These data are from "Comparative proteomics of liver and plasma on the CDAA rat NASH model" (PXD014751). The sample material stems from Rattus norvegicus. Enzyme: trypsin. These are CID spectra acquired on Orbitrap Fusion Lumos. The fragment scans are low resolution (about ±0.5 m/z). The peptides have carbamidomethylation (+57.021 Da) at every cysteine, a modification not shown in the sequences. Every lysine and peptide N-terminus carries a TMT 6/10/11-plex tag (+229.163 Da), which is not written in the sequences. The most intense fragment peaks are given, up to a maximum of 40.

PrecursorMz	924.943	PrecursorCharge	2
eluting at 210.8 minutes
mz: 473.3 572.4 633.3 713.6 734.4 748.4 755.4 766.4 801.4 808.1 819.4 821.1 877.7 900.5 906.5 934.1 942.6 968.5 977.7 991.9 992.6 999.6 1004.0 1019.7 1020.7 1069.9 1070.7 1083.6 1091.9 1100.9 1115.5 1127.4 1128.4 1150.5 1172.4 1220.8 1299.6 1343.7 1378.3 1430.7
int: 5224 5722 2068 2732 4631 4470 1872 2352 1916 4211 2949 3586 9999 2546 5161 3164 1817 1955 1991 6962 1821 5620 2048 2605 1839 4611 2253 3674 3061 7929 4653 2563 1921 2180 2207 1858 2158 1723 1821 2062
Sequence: EFIDFSDTDEVFR (fairly confident)
Modified residues: only the fixed ones
Share of listed intensity explained: 16%
Backbone bonds with an ion: 4 of 12
Protein: Exportin-4 (Xpo4, A0ABK0LER7)
Position in protein: 1050-1062
Organism: Rattus norvegicus
Neutral mass: 1847.871 Da
Stretches of unproven order: E1-F2, I3-D4, F5-D7, T8-D9, E10-R13
Matched peaks:
  734.4 b4+
  766.4 y6+
  968.5 b6+ or y8+
  1083.6 b7+
  1115.5 y9+
  1299.6 b9+
  1343.7 y11+